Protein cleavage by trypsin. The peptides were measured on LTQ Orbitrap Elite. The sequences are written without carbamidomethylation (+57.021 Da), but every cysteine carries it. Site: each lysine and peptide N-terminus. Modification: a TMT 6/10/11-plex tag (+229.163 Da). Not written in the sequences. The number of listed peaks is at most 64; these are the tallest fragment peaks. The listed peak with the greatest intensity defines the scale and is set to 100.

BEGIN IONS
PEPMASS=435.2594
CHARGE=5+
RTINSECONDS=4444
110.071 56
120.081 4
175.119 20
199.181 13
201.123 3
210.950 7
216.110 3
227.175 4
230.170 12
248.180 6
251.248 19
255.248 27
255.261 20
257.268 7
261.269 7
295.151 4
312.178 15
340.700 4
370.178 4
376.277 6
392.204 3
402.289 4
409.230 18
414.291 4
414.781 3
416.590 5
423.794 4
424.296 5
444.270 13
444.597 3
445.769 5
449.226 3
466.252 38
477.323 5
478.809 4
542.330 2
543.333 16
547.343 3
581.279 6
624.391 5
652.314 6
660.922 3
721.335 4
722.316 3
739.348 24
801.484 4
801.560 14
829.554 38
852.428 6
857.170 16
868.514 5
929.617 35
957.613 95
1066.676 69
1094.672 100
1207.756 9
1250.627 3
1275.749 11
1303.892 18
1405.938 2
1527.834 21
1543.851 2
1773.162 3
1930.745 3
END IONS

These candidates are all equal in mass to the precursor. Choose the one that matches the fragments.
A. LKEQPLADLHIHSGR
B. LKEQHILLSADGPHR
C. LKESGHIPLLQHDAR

B: LKEQHILLSADGPHR.

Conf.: very high, 99%
Ion assignments: 110.071 [Imm-H], 175.119 [y1], 199.181 [internal IL-CO], 201.123 [internal LS], 227.175 [internal IL], 230.170 [intact tag], 295.151 [y2-NH3], 312.178 [y2], 370.178 [y7++], 392.204 [y3-NH3], 409.230 [y3], 449.226 [y4-NH3], 466.252 [y4], 581.279 [y5], 652.314 [y6], 660.922 [b7++], 721.335 [y7-H2O], 722.316 [y7-NH3], 739.348 [y7], 801.560 [a3], 829.554 [b3], 852.428 [y8], 929.617 [a4], 957.613 [b4], 1066.676 [a5], 1094.672 [b5], 1207.756 [b6]